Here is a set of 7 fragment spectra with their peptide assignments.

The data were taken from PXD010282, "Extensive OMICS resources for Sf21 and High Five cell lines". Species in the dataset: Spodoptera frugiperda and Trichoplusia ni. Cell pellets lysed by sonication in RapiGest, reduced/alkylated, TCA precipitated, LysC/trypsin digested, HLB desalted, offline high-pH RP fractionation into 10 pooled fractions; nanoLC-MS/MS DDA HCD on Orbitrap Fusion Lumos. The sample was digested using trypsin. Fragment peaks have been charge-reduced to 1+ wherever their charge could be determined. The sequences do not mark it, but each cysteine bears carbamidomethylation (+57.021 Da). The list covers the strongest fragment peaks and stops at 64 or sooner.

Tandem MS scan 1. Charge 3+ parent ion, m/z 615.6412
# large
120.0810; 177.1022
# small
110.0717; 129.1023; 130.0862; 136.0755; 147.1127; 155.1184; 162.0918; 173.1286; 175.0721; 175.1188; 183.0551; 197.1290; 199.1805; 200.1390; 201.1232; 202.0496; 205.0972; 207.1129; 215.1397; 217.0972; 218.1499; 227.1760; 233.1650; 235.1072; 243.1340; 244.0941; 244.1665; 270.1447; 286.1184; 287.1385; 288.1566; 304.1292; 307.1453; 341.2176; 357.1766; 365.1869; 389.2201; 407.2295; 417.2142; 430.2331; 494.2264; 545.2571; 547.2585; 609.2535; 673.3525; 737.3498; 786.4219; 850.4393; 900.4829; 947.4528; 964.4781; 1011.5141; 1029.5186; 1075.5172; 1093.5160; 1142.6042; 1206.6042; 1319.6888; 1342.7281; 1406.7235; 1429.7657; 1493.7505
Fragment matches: y_1 +K = 147.1127, y_2 +A = 218.1499, y_3 +M(+15.99) = 365.1869, y_4 +E = 494.2264, y_5 +D = 609.2535, y_6 +K = 737.3498, y_7 +I = 850.4393, y_8 +N = 964.4781, y_9 +E = 1093.5160, y_9^2 = 547.2585, y_10 +I = 1206.6042, y_11 +I = 1319.6888, y_12 +S = 1406.7235, y_13 +S = 1493.7505, b_2 +GF = 205.0972, y_1-H2O = 129.1023, y_1-NH3 = 130.0862, y_2-H2O = 200.1390, y_2-NH3 = 201.1232, y_4-CH4SO = 430.2331, y_5-CH4SO = 545.2571, y_6-CH4SO = 673.3525, y_8-CH4SO = 900.4829, y_8-NH3 = 947.4528, y_9-CH4SO = 1029.5186, y_9-H2O = 1075.5172, y_10-CH4SO = 1142.6042, y_12-CH4SO = 1342.7281, a_2 = 177.1022, int(SS) = 175.0721, int(II-CO) = 199.1805, int(FS-CO) = 207.1129, int(IE-CO) = 215.1397, int(FS-H2O) = 217.0972, int(II) = 227.1760, int(FS) = 235.1072, int(IE) = 243.1340, int(EN) = 244.0941, int(SSI-H2O) = 270.1447, int(SSI) = 288.1566, int(IEN) = 357.1766, imm. F = 120.0810
Likeliest peptide: GFFSSIIENIKDEM(+15.99)AK
Assignment confidence: 0.95
Alternative assignments: GFFSSIIENIKEDM(+15.99)AK - 0.05
More than one sequence is compatible with the scan.
Molecular formula: C82H129N19O27S
Monoisotopic mass: 1843.9026 Da
Measured neutral mass: 1843.902 Da

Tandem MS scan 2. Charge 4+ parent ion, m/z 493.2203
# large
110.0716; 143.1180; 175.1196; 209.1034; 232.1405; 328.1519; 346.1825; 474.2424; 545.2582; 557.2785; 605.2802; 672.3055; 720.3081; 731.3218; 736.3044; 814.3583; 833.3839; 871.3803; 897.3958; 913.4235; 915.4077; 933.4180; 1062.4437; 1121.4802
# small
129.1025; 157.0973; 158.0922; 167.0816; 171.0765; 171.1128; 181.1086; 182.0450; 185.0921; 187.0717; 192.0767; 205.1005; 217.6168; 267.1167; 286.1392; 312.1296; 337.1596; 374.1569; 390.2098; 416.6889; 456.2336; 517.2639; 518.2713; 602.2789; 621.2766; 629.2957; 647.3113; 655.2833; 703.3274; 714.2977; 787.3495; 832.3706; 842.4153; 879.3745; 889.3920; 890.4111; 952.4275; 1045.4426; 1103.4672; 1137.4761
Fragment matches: y_1 +R = 175.1196, y_2 +G = 232.1405, y_3 +N = 346.1825, y_4 +Q = 474.2424, y_5 +M = 605.2802, y_6 +D = 720.3081, y_8 +GL = 890.4111, b_2 +AH = 209.1034, b_5 +HAQ = 545.2582, b_6 +G = 602.2789, b_7 +E = 731.3218, b_8 +T = 832.3706, b_8^2 = 416.6889, b_9 +T = 933.4180, b_11 +M(+15.99)G = 1137.4761, y_1-NH3 = 158.0922, y_4-H2O = 456.2336, y_10-NH3 = 1121.4802, b_3-H2O = 328.1519, b_7-NH3 = 714.2977, b_8-H2O = 814.3583, b_9-H2O = 915.4077, b_10-H2O = 1062.4437, a_2 = 181.1086, a_5 = 517.2639, a_7 = 703.3274, int(GL-CO) = 143.1180, int(GL) = 171.1128, int(GE) = 187.0717, int(GLD) = 286.1392, int(HAQ) = 337.1596, imm. H = 110.0716
Likeliest peptide: AHHAQGETTM(+15.99)GLDMQNGR
Assignment confidence: 0.95
Molecular formula: C77H124N28O29S2
Monoisotopic mass: 1968.8530 Da
Measured neutral mass: 1968.852 Da

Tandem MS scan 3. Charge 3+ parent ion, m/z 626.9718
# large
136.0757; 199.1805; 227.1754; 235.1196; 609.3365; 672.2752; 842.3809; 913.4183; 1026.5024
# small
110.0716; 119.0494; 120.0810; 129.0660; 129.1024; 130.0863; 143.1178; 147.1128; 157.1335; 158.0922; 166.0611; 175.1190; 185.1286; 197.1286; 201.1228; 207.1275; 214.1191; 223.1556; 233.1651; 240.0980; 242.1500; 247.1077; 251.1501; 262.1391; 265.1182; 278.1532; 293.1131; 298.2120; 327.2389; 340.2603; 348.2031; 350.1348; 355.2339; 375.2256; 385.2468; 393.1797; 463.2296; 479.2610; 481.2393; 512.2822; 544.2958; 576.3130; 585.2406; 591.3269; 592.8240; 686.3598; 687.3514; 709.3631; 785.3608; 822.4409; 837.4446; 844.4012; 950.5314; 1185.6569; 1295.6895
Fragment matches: y_1 +K = 147.1128, y_2 +D = 262.1391, y_3 +L = 375.2256, y_4 +H = 512.2822, y_5 +P = 609.3365, y_7 +LD = 837.4446, y_8 +L = 950.5314, y_9^2 +H = 544.2958, y_10^2 +P = 592.8240, y_1-H2O = 129.1024, y_1-NH3 = 130.0863, y_5-H2O = 591.3269, a_2 = 247.1077, int(PHL) = 348.2031, int(LDPH) = 463.2296, int(HLLD) = 479.2610, int(PHLLD) = 576.3130, imm. H = 110.0716, imm. Y = 136.0757
Likeliest peptide: (-17.03)-QYYEQPHLLDPHLDK
Assignment confidence: 0.99
Molecular formula: C87H123N21O26
Monoisotopic mass: 1877.8948 Da
Measured neutral mass: 1877.894 Da

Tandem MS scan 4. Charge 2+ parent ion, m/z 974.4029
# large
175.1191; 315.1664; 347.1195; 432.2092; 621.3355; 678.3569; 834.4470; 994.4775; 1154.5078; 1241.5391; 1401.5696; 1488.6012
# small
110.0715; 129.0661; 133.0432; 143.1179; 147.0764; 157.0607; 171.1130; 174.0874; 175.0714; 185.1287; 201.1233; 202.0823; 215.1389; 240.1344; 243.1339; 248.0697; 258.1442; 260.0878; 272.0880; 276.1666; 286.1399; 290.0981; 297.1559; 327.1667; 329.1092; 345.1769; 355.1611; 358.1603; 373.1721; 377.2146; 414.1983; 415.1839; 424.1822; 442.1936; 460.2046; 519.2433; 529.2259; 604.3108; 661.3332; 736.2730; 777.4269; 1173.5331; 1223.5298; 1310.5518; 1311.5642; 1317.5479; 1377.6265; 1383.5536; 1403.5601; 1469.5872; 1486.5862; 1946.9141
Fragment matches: y_1 +R = 175.1191, y_2 +T = 276.1666, y_3 +T = 377.2146, y_5 +PF = 621.3355, y_6 +G = 678.3569, y_7 +V = 777.4269, y_8 +G = 834.4470, y_9 +C = 994.4775, y_10 +C = 1154.5078, y_11 +S = 1241.5391, y_12 +C = 1401.5696, y_13 +S = 1488.6012, b_2 +SS = 175.0714, b_3 +D = 290.0981, b_4 +G = 347.1195, b_5 +I = 460.2046, y_5-NH3 = 604.3108, y_6-NH3 = 661.3332, y_11-H2O = 1223.5298, y_12-H2O = 1383.5536, b_2-H2O = 157.0607, b_3-H2O = 272.0880, b_4-H2O = 329.1092, b_5-H2O = 442.1936, b_6-H2O = 529.2259, a_2 = 147.0764, a_5 = 432.2092, int(GI-CO) = 143.1179, int(GI) = 171.1130, int(IS) = 201.1233, int(GIS-H2O) = 240.1344, int(SC) = 248.0697, int(GIS) = 258.1442, int(SDG) = 260.0878, int(DGI) = 286.1399, int(SDGI) = 373.1721, imm. C(cam) = 133.0432
Likeliest peptide: SSDGISCSCCGVGPFTTR
Assignment confidence: 0.99
Molecular formula: C76H122N24O30S3
Monoisotopic mass: 1946.7921 Da
Measured neutral mass: 1946.791 Da

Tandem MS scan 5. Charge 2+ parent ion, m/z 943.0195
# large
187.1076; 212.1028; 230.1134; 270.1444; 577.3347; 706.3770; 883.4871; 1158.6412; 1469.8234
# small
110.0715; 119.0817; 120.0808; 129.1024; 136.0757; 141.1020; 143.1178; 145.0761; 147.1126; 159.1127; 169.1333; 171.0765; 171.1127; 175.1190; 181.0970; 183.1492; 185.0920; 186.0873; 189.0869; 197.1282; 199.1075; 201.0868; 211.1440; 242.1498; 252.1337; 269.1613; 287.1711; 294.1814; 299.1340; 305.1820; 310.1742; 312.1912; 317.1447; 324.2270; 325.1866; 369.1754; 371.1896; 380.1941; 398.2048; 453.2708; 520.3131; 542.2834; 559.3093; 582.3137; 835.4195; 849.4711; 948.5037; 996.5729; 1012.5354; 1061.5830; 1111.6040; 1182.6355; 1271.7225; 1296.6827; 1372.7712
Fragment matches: y_1 +K = 147.1126, y_2 +Y = 310.1742, y_4 +PL = 520.3131, y_5 +G = 577.3347, y_6 +E = 706.3770, y_7 +E = 835.4195, y_8 +I = 948.5037, y_9 +L = 1061.5830, y_10 +P = 1158.6412, y_11 +L = 1271.7225, y_12 +T = 1372.7712, y_13 +P = 1469.8234, b_2 +VS = 187.1076, y_1-H2O = 129.1024, b_3-H2O = 270.1444, b_4-H2O = 398.2048, a_2 = 159.1127, int(ST-H2O) = 171.0765, int(PT-CO) = 171.1127, int(PT-H2O) = 181.0970, int(LP-CO) = 183.1492, int(ST) = 189.0869, int(PT) = 199.1075, int(LP) = 211.1440, int(TQ-H2O) = 212.1028, int(TQ) = 230.1134, int(PTL-H2O) = 294.1814, int(STQ-H2O) = 299.1340, int(PTL) = 312.1912, int(STQ) = 317.1447, int(LPL) = 324.2270, int(PLIE) = 453.2708, int(PLIEE) = 582.3137, imm. Y = 136.0757
Likeliest peptide: VSTQPTLPLIEEGPLYK
Assignment confidence: 0.99
Molecular formula: C87H141N19O27
Monoisotopic mass: 1884.0244 Da
Taxon: Spodoptera frugiperda
Measured neutral mass: 1884.024 Da

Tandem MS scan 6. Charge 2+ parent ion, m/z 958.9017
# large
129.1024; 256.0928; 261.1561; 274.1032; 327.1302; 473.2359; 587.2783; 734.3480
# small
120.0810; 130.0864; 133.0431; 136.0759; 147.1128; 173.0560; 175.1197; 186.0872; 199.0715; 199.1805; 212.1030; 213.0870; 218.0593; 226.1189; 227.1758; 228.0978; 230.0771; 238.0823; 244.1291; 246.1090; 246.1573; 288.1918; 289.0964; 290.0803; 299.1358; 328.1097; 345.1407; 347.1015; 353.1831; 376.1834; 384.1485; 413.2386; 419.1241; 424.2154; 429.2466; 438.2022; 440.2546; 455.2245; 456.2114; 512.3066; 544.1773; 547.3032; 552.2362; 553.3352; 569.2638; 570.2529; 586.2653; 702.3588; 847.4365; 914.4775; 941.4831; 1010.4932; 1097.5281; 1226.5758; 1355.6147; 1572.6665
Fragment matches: y_1 +K = 147.1128, y_2 +N = 261.1561, y_3 +D = 376.1834, y_4 +P = 473.2359, y_5 +N = 587.2783, y_6 +F = 734.3480, y_7 +I = 847.4365, y_8 +Y = 1010.4932, y_9 +S = 1097.5281, y_10 +E = 1226.5758, y_11 +E = 1355.6147, y_13 +GC = 1572.6665, b_2 +DG = 173.0560, b_3 +T = 274.1032, b_4 +A = 345.1407, y_1-H2O = 129.1024, y_1-NH3 = 130.0864, y_2-NH3 = 244.1291, y_4-H2O = 455.2245, y_4-NH3 = 456.2114, y_5-H2O = 569.2638, y_5-NH3 = 570.2529, b_3-H2O = 256.0928, b_4-H2O = 327.1302, b_5-H2O = 384.1485, b_6-H2O = 544.1773, a_3 = 246.1090, int(NP) = 212.1030, int(PD) = 213.0870, int(GC) = 218.0593, int(DN) = 230.0771, int(AGC) = 289.0964, int(CE) = 290.0803, int(GCE) = 347.1015, int(CEE) = 419.1241, imm. F = 120.0810, imm. C(cam) = 133.0431, imm. Y = 136.0759
Likeliest peptide: DGTAGCEESYIFNPDNK
Assignment confidence: 0.99
Molecular formula: C80H117N21O32S
Monoisotopic mass: 1915.7894 Da
Measured neutral mass: 1915.789 Da

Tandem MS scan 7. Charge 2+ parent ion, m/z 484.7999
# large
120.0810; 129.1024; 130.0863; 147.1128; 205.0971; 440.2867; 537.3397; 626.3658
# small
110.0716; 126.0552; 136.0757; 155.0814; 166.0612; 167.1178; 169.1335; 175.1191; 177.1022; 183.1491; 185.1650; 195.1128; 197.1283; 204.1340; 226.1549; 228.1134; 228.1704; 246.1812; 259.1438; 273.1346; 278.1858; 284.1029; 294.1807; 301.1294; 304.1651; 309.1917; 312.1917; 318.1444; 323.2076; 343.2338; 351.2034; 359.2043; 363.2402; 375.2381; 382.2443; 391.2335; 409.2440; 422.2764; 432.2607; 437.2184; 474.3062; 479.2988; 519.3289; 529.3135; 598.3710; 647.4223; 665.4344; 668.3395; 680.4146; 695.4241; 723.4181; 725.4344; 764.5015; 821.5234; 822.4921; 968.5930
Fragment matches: y_1 +K = 147.1128, y_2 +V = 246.1812, y_3 +P = 343.2338, y_4 +P = 440.2867, y_5 +P = 537.3397, y_6 +K = 665.4344, y_7 +V = 764.5015, y_8 +G = 821.5234, b_2 +FG = 205.0971, b_3 +V = 304.1651, b_4 +K = 432.2607, b_5 +P = 529.3135, b_6 +P = 626.3658, b_7 +P = 723.4181, b_8 +V = 822.4921, y_1-H2O = 129.1024, y_1-NH3 = 130.0863, y_2-H2O = 228.1704, y_4-H2O = 422.2764, a_2 = 177.1022, a_6 = 598.3710, a_7 = 695.4241, precursor = 968.5930, int(PP-CO) = 167.1178, int(PV-CO) = 169.1335, int(PP) = 195.1128, int(PV) = 197.1283, int(KP) = 226.1549, int(PPV) = 294.1807, int(KPP) = 323.2076, int(GVKP) = 382.2443, int(PPPV) = 391.2335, imm. F = 120.0810
Likeliest peptide: FGVKPPPVK
Assignment confidence: 0.99
Molecular formula: C48H77N11O10
Monoisotopic mass: 967.5855 Da
Measured neutral mass: 967.585 Da